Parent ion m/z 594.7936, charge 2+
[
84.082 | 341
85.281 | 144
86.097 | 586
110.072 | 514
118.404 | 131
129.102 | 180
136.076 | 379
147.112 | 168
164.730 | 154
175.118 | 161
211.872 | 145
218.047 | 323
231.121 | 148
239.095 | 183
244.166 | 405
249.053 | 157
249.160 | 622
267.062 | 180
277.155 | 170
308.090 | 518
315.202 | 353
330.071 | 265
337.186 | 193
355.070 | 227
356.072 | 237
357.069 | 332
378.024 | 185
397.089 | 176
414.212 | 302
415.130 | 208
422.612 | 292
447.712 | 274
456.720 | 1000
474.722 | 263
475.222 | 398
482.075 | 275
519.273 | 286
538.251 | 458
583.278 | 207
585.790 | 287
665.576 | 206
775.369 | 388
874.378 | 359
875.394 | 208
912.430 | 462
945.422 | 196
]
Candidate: IYHSHVDAPK with a sodium ion in place of a proton (+21.982 Da) (unlocalised), probable, 90%
Identified fragments: 147.112 -> y1 +K; 244.166 -> y2 +P; 315.202 -> y3 +A; 775.369 -> y7; 912.430 -> y8 +H; 456.720 -> y8^2; 538.251 -> y9^2 +Y; 277.155 -> b2 +IY; 414.212 -> b3 +H; 874.378 -> b7; 945.422 -> b8 +A; 129.102 -> y1-H2O; 447.712 -> y8-H2O^2; 249.160 -> a2; 585.790 -> p-H2O^2; 84.082 -> Imm-K-NH3; 86.097 -> Imm-L/I; 110.072 -> Imm-H; 136.076 -> Imm-Y

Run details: The sample was obtained from Mus musculus. CSF (20 µL) enriched with PreOmics ENRICH-iST kit, trypsin digestion, desalting; EASY-nLC 1000 C18 column, 100 min gradient, Q Exactive data-dependent acquisition, label-free. The protease here was trypsin. Spectrometer: Q Exactive.